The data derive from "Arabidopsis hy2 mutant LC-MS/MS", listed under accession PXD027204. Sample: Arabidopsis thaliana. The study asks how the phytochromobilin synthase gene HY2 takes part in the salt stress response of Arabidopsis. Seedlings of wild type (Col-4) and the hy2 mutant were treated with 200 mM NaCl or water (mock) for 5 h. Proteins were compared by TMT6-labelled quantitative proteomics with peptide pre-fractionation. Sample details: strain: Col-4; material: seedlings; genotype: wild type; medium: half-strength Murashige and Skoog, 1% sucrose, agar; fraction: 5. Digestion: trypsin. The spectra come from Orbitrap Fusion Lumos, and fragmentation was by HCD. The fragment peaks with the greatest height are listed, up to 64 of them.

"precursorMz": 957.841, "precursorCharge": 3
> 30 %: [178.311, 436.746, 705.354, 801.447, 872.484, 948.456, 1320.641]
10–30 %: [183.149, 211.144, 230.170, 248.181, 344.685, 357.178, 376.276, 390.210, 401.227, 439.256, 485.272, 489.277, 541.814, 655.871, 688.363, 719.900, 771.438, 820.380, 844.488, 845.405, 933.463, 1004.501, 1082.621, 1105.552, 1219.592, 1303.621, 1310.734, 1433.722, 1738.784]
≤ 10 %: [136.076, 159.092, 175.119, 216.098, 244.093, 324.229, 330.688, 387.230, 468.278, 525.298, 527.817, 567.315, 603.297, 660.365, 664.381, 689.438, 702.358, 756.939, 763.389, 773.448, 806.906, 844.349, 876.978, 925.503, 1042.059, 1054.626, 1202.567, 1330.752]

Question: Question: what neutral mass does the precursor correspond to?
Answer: Applying (m/z − 1.00728) × 3 yields 2870.501 Da.

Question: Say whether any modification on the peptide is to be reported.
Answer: Yes, specifically a TMT 6/10/11-plex tag on the N-terminus.

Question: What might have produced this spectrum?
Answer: [TMT6plex]-THGYLAPIIDQLTNTALDSEVTNR
Reliability: confident
Also possible: n/a

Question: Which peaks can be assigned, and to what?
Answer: [(136.076, "immonium Y"), (175.119, "y1+"), (183.149, "internal-PI-CO"), (211.144, "internal-PI"), (216.098, "internal-TN"), (230.170, "cleaved tag"), (244.093, "internal-DQ"), (324.229, "internal-PII"), (344.685, "b4++"), (357.178, "internal-IDQ"), (390.210, "y3+"), (401.227, "b5++"), (436.746, "b6++"), (439.256, "internal-PIID"), (468.278, "b2+"), (485.272, "b7++"), (489.277, "y4+"), (525.298, "b3+"), (541.814, "b8++"), (567.315, "internal-PIIDQ"), (655.871, "b10++"), (660.365, "a4+"), (688.363, "b4+"), (705.354, "y6+"), (719.900, "b11++"), (773.448, "a5+"), (801.447, "b5+"), (820.380, "y7+"), (844.488, "a6+"), (872.484, "b6+"), (925.503, "b15-H2O++"), (933.463, "y8+"), (1004.501, "y9+"), (1054.626, "a8+"), (1082.621, "b8+"), (1105.552, "y10+"), (1202.567, "y11-NH3+"), (1219.592, "y11+"), (1303.621, "y12-NH3+"), (1310.734, "b10+"), (1320.641, "y12+"), (1433.722, "y13+")]

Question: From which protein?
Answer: DEAD-box ATP-dependent RNA helicase 22 (RH22, Q944S1), residues 131 to 154 (other genes whose proteins hold it: 5).

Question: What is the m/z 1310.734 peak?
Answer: The m/z 1310.734 peak is b10+, meaning the first 10 residues (THGYLAPIID), charge 1+.

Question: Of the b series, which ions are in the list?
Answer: b2, b3, b4, b5, b6, b7, b8, b10 and b11.